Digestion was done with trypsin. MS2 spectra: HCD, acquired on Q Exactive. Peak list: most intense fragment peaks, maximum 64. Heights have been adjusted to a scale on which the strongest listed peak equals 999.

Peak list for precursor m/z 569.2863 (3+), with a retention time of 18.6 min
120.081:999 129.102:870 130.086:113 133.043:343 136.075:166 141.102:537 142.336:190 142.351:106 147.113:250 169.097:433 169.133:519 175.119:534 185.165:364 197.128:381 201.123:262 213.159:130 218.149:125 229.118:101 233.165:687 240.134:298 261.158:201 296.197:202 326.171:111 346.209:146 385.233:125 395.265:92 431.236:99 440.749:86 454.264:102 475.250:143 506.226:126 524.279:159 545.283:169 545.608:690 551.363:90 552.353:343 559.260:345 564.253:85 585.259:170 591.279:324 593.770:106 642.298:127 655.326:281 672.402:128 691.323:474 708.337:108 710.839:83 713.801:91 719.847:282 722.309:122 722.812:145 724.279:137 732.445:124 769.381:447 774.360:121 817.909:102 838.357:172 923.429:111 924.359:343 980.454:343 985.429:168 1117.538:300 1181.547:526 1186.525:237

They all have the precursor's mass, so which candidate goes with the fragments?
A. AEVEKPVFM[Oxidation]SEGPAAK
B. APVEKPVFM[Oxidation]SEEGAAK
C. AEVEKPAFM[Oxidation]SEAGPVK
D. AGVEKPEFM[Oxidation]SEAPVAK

APVEKPVFM[Oxidation]SEEGAAK, labeled B.

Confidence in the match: 99%
Peak labels: 120.081 imm F, 129.102 y1-H2O, 130.086 y1-NH3, 141.102 a2, 147.113 y1, 169.097 b2, 201.123 y2-NH3, 218.149 y2, 326.171 int PVE, 346.209 y4, 454.264 int PVEK, 475.250 y5, 545.608 y15+++, 591.279 y11++, 655.326 y12++, 691.323 y7, 710.839 y13-H2O++, 719.847 y13++, 769.381 y14++, 774.360 y8-CH4SO, 817.909 y15++, 838.357 y8, 985.429 y9, 1181.547 y11